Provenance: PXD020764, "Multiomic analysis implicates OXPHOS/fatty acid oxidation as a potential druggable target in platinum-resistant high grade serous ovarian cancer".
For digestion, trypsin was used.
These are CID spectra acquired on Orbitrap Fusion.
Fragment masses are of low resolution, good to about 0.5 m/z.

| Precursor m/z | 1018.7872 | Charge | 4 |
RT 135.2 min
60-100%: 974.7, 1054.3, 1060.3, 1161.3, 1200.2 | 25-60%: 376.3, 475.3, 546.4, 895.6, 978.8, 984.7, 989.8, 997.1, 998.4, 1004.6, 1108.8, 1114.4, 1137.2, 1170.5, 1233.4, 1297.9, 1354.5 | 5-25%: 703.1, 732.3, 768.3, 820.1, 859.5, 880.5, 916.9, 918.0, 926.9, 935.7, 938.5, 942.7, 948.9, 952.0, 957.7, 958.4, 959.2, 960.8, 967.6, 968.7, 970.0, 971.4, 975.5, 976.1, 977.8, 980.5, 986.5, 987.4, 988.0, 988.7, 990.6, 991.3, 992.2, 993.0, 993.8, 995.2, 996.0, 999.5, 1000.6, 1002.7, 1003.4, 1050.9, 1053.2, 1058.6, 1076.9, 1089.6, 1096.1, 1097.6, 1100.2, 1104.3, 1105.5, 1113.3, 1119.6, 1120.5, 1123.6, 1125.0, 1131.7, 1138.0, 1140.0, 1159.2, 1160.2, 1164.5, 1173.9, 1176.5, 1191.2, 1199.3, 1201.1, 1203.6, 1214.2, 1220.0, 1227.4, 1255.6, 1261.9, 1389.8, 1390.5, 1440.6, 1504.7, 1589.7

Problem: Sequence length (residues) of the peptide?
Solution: 32 amino acid residues.

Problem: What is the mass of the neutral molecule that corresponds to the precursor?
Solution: A neutral mass of 4071.120 Da follows from (m/z − 1.00728) × 4.

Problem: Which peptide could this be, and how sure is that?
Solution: (tmt)-YFDLGLPNRDQTDDQVTIDSALATQK(ac)YSVAVK(tmt) (very high, 99%)

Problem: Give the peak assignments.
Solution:
376.3: y1
475.3: y2
546.4: y3
768.3: b4
895.6: y6
938.5: b6
1004.6: b15++
1054.3: b16++
1060.3: b26+++
1114.4: b27+++
1131.7: b8-H2O
1161.3: b18++
1200.2: b30+++
1233.4: b31+++
1297.9: b21++
1354.5: b22++
1389.8: b23++
1440.6: b24++

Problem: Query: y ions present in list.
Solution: y1, y2, y3 and y6.

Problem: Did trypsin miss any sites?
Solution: Number missed: 1, directly after R9.

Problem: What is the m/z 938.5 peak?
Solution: At m/z 938.5 the ion is b6, which denotes the first 6 residues (YFDLGL), charge 1+.